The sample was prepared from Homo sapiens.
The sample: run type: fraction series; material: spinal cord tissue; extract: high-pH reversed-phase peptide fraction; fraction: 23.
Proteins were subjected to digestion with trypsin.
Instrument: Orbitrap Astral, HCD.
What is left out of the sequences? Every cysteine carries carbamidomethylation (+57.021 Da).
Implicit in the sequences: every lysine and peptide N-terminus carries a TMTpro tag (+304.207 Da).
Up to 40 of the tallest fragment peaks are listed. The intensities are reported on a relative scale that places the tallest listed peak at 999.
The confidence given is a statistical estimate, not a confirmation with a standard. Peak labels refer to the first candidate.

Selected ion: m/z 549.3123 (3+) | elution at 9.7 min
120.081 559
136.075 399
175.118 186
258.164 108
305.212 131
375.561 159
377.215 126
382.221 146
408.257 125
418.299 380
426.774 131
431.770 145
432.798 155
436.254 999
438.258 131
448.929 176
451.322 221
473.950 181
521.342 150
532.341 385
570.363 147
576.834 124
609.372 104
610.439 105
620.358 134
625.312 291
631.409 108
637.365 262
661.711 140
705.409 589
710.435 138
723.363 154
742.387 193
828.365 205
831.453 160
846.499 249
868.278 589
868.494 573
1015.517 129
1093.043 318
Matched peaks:
y1 +R: 175.118
y3 +TT: 377.215
y5 +FL: 637.365
y9: 1015.517
b1 +L: 418.299
b2 +N: 532.341
b3 +V: 631.409
b6 +GGT: 846.499
F immonium: 120.081
Y immonium: 136.075
tag ion: 305.212
Top hit: LNVGGTYFLTTR (99%)
PTMs: only the fixed ones; Elemental formula: C69[13C]7H121N17[15N]2O21; Theoretical neutral mass: 1644.9160 Da; Bonds covered: 7 of 11; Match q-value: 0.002; Species: Homo sapiens; Measured neutral mass: 1644.915 Da; Order not fixed by the main ion series: G4-T6, F8-L9